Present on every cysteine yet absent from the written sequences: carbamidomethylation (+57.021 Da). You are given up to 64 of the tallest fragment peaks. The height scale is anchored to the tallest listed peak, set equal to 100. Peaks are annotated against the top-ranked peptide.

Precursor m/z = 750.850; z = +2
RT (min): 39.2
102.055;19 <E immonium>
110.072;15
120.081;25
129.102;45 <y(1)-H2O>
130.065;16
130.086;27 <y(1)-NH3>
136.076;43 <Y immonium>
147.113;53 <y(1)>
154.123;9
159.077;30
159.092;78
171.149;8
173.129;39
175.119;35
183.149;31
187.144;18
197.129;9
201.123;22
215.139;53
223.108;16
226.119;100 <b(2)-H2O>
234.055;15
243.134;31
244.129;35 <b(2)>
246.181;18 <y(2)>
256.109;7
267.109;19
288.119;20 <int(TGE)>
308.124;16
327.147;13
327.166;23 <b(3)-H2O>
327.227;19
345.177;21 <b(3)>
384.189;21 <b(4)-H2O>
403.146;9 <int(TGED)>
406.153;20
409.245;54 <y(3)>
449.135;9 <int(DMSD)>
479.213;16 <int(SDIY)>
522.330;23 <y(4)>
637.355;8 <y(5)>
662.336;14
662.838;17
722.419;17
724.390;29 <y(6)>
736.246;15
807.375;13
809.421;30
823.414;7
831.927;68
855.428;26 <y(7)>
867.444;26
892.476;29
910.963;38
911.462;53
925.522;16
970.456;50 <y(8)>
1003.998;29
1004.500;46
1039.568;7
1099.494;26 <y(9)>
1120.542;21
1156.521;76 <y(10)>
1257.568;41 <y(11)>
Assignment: [Carbamyl]-SITGEDMSDIYVK
Assignment confidence: fairly confident, 85%
Other possibilities: none
Modifications: carbamylation on the N-terminus; Theoretical neutral mass: 1499.6814 Da; Share of listed intensity explained: 44%; Bond coverage: 11 of 12; Protein: Myoferlin (Myof, Q69ZN7); Location: 1793-1805; Residues whose order the peaks leave open: S1-I2

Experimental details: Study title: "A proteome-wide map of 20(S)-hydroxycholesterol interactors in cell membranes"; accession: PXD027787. In terms of species, the sample is from Mus musculus. Sample conditions: strain: NIH3T3; material: cell lysate; extract: biotinylated 20(S)-hydroxycholesterol probe pulldown. Protein digestion was performed with trypsin. The method of fragmentation was HCD.